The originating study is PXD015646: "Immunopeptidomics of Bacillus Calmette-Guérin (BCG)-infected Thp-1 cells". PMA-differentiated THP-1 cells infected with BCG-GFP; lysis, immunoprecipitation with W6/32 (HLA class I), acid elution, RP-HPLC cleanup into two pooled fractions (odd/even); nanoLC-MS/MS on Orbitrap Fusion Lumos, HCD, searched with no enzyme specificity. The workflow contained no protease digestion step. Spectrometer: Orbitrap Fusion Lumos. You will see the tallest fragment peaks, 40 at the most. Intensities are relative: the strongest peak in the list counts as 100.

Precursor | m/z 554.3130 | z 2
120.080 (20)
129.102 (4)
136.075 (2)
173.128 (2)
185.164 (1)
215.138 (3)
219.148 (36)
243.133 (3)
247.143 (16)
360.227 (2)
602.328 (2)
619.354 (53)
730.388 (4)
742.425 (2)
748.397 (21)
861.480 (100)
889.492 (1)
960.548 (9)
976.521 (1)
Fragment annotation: 619.354 is y5+; 748.397 is y6+ +E; 861.480 is y7+ +L; 960.548 is y8+ +V; 247.143 is b2+ +FV; 360.227 is b3+ +L; 742.425 is b6+ +EPR; 976.521 is b8+ +SF; 602.328 is y5-NH3+; 730.388 is y6-H2O+; 219.148 is a2+; 215.138 is int LE-CO; 243.133 is int LE; 120.080 is immonium F
Call: FVLEPRSFL, probability 99%
Calculated monoisotopic mass: 1106.6124 Da
Bond coverage: 6 of 8
Protein: Oxysterol-binding protein-related protein 5 (OSBPL5, Q9H0X9)
Order taken from the database: P5-R6, S7-F8